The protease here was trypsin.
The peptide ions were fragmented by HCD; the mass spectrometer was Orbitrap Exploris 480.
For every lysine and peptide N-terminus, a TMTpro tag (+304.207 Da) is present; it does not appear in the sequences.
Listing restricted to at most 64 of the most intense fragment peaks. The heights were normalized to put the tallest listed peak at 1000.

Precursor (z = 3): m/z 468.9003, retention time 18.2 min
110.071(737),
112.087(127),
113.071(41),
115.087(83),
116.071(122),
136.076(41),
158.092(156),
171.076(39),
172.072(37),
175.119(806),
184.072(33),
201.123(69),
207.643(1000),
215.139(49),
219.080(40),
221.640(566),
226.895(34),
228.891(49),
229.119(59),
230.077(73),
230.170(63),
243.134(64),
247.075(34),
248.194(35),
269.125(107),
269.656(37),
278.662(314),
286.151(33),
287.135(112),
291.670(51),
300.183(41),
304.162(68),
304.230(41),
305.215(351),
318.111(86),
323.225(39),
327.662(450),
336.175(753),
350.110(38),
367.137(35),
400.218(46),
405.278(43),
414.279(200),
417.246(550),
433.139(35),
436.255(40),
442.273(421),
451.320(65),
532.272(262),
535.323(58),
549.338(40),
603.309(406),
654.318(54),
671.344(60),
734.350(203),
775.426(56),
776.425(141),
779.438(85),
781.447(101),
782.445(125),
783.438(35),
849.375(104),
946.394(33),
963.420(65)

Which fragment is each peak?
mz,ion
175.119,y1 +R
304.162,y2 +E
417.246,y3 +L
532.272,y4 +D
603.309,y5 +A
734.350,y6 +M
849.375,y7 +D
963.420,y8 +N
442.273,b1 +H
221.640,b1++
278.662,b2++ +N
671.344,b3 +D
336.175,b3++
158.092,y1-NH3
286.151,y2-H2O
287.135,y2-NH3
400.218,y3-NH3
946.394,y8-NH3
269.656,b2-H2O++
654.318,b3-NH3
327.662,b3-NH3++
414.279,a1
201.123,int DL-CO
215.139,int LE-CO
219.080,int DM-CO
229.119,int DL
230.077,int ND
243.134,int LE
247.075,int DM
318.111,int DMA
433.139,int DMAD
110.071,H immonium
112.087,R-NH3 immonium
305.215,whole tag

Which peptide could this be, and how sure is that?
HNDMADLER 99%

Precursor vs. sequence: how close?
The computed m/z is 468.9002; the error is therefore +0.2 ppm.

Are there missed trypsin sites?
No, none.

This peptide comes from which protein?
Serine palmitoyltransferase 1 (SPTLC1, O15269), residues 211 to 219.

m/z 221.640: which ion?
The signal at m/z 221.640 corresponds to b1++, namely the first residue (H), charge 2+.